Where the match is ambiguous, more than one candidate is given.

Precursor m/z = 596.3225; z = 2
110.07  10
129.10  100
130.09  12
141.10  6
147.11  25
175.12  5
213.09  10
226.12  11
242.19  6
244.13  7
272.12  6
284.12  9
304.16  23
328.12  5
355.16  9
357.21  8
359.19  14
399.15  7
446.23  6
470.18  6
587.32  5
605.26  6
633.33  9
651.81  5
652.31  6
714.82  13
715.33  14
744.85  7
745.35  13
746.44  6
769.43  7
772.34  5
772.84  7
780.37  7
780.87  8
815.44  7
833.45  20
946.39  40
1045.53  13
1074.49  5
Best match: AIRYEISPDK
P(correct): 0.90
Modified residues: none
Precursor mass error: +0.8 ppm
Explained intensity: 44%
Backbone bonds with an ion: 4 of 9
Taxon: Mus musculus
Order taken from the database: A1-E5, P8-D9
Peak labels:
129.10	y_1-H2O
147.11	y_1
833.45	b_7
359.19	y_3
1045.53	b_9
130.09	y_1-NH3
633.33	b_5
815.44	b_7-H2O
244.13	y_2-H2O
446.23	y_4
587.32	parent-H2O++

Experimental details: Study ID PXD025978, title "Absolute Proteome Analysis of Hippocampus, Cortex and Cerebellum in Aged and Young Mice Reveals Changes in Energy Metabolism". Sample: Mus musculus. The sample: strain: C57BL/10J; extract: SDS lysate, MED FASP LysC and trypsin digest. Digested with trypsin. Acquired on Q Exactive HF with HCD.